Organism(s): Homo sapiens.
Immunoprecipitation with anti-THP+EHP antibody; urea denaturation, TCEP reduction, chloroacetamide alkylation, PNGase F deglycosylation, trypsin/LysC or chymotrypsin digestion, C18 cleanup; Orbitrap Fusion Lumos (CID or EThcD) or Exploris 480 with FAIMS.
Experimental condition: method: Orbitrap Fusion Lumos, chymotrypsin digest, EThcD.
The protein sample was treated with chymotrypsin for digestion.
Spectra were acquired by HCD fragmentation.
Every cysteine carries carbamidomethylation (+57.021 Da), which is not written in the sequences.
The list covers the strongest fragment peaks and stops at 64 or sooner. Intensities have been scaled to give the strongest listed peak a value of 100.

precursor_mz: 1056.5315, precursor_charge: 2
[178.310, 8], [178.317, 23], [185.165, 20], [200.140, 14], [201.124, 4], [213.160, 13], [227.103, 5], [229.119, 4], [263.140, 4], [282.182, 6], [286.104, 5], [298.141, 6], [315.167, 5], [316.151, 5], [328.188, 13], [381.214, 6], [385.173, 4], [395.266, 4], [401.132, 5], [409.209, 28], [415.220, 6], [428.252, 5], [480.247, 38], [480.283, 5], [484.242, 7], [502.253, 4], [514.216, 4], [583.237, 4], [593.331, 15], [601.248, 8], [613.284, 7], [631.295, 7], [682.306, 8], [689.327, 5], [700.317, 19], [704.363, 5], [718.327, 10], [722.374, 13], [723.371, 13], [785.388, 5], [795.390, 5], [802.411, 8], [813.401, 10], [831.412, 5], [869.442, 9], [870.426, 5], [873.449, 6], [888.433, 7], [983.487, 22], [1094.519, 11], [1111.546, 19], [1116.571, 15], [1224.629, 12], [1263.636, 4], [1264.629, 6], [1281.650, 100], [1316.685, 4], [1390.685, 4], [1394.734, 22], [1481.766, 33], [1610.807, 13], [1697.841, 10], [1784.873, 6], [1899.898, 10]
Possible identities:
#1 VLDSSESIGLQNFEIAKDF 0.99
Modifications: none
Formula: C94H146N22O33
Calculated monoisotopic mass: 2111.0423 Da
Explained intensity: 78%
Bonds covered: 15 of 18
Fragment matches: y3 = 409.21, y4 = 480.25, y5 = 593.33, y6 = 722.37, y7 = 869.44, y8 = 983.49, y9 = 1111.55, y10 = 1224.63, y11 = 1281.65, y12 = 1394.73, y13 = 1481.77, y14 = 1610.81, y15 = 1697.84, y16 = 1784.87, y17 = 1899.90, b2 = 213.16, b3 = 328.19, b4 = 415.22, b5 = 502.25, b6 = 631.30, b7 = 718.33, b8 = 831.41, b9 = 888.43, b13 = 1390.69, y6-H2O = 704.36, y9-NH3 = 1094.52, y11-H2O = 1263.64, y11-NH3 = 1264.63, b5-H2O = 484.24, b6-H2O = 613.28, b7-H2O = 700.32, b8-H2O = 813.40, b9-H2O = 870.43, a2 = 185.17, int. AK = 200.14, int. SI = 201.12, int. LD = 229.12, int. LDS-H2O = 298.14, int. AKD = 315.17, int. LDS = 316.15, int. IAKD = 428.25